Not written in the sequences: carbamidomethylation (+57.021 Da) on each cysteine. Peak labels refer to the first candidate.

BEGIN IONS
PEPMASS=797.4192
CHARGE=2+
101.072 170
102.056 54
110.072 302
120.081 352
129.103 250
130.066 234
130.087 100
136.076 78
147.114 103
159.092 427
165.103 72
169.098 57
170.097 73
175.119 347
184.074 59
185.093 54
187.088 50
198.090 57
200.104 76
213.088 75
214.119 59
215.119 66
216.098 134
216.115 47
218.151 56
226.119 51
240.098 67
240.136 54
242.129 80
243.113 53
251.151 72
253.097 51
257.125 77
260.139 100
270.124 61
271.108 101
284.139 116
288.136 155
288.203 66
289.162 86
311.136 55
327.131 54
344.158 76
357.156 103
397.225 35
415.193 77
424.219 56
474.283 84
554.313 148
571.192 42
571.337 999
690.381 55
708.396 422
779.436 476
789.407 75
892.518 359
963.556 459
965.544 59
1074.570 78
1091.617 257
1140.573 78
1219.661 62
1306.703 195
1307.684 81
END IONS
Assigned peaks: y1 (175.119), y2 (288.203), y3 (474.283), y4 (571.337), y5 (708.396), y6 (779.436), y7 (892.518), y8 (963.556), y9 (1091.617), y10 (1219.661), y11 (1306.703), b2 (288.136), y4-NH3 (554.313), b2-H2O (270.124), b3-H2O (357.156), a2 (260.139), internal-SQ-H2O (198.090), internal-QA (200.104), internal-SQ (216.098), internal-QQ (257.125), internal-PW (284.139), internal-SQQ (344.158), internal-PWL (397.225), internal-SQQA (415.193), immonium Q (101.072), immonium H (110.072), immonium W (159.092)
Best candidate: WTSQQALAHPWLR
Probability correct: 99%
Close rivals: -
Mods: none; Formula: C74H108N22O18; Calculated mass: 1592.8212 Da; Intensity explained: 65%; Bond coverage: 11 of 12; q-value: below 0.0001; Organism: Neurospora crassa; Order not shown by the fragments: W1-T2

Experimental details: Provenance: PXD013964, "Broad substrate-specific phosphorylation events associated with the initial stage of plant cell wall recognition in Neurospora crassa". Sample species: Neurospora crassa. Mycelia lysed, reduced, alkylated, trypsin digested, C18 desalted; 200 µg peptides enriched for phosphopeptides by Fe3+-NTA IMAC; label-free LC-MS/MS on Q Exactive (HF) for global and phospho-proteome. Recorded for this sample: strain: FGSC 2489; genotype: wild type; medium: Vogel's salts, pre-grown on 2% sucrose; treatment: D-xylose; dose: 2 mM; time: 2 minute. enzyme=trypsin.